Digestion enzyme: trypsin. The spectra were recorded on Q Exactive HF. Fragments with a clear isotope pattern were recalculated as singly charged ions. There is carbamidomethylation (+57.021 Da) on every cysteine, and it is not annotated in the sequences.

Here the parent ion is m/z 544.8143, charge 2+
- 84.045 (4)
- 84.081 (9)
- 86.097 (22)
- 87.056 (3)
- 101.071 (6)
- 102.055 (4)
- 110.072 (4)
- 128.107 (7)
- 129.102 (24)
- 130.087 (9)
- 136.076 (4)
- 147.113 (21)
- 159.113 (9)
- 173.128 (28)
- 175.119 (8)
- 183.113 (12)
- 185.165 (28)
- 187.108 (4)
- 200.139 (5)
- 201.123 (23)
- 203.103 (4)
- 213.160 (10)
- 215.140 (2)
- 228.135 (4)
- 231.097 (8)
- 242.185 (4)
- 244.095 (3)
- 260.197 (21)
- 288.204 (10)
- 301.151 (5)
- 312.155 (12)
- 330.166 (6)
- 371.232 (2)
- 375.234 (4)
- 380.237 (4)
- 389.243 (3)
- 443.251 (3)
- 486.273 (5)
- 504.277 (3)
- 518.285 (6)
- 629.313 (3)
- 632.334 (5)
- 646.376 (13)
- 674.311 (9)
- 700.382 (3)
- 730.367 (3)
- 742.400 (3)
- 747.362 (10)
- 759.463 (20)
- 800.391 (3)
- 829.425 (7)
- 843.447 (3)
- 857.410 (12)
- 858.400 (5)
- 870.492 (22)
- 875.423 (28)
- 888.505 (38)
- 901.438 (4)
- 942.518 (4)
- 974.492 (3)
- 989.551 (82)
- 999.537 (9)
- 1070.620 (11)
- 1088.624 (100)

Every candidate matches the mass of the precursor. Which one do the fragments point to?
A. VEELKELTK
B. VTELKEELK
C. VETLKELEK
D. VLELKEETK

B, sequence VTELKEELK.

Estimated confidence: 0.99
Fragment ions: 84.05 E-H2O immonium | 84.08 K-NH3 immonium | 86.10 L/I immonium | 102.06 E immonium | 129.10 y1-H2O | 130.09 y1-NH3 | 147.11 y1 | 173.13 a2 | 183.11 b2-H2O | 201.12 b2 | 203.10 internal-TE-CO | 231.10 internal-TE | 242.19 y2-H2O | 260.20 y2 | 312.16 b3-H2O | 330.17 b3 | 371.23 y3-H2O | 380.24 y6++ | 389.24 y3 | 443.25 b4 | 486.27 y8-H2O++ | 518.29 y4 | 646.38 y5 | 700.38 b6 | 759.46 y6 | 829.43 b7 | 870.49 y7-H2O | 888.51 y7 | 942.52 b8 | 989.55 y8 | 1088.62 precursor